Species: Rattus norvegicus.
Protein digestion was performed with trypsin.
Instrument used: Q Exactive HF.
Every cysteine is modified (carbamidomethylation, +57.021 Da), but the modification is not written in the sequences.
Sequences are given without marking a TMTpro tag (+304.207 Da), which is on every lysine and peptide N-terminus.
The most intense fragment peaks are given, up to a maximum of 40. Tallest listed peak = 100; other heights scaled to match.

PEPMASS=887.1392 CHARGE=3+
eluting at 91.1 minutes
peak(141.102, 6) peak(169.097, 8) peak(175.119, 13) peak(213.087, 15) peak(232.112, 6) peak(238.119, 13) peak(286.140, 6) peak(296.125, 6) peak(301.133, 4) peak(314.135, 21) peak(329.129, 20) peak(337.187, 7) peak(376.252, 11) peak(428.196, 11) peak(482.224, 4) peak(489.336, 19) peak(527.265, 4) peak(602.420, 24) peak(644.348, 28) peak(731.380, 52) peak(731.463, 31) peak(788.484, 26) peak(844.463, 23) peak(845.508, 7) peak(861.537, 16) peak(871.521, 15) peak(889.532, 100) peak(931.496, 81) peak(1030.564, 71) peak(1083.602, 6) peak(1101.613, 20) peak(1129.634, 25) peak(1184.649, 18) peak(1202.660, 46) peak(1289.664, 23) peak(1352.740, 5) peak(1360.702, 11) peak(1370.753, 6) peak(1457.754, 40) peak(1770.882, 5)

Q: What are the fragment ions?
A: 175.119 [y1 +R], 644.348 [y6], 731.380 [y7 +S], 844.463 [y8 +L], 931.496 [y9 +S], 1030.564 [y10 +V], 1129.634 [y11 +V], 1289.664 [y12 +C], 1360.702 [y13 +A], 1457.754 [y14 +P], 1770.882 [y17 +PDT], 376.252 [b1 +A], 489.336 [b2 +L], 602.420 [b3 +L], 731.463 [b4 +E], 788.484 [b5 +G], 889.532 [b6 +T], 1101.613 [b8 +PD], 1202.660 [b9 +T], 1370.753 [b11 +PA], 871.521 [b6-18], 1083.602 [b8-18], 1184.649 [b9-18], 1352.740 [b11-18], 861.537 [a6], 141.102 [int. PA-28], 169.097 [int. PA], 213.087 [int. PD], 296.125 [int. TPD-18], 314.135 [int. TPD], 329.129 [int. PAC], 428.196 [int. PACV], 482.224 [int. PDTPA], 527.265 [int. PACVV]

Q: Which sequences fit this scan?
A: ALLEGTPDTPACVVSLSGNQAVR
Estimated probability: 99%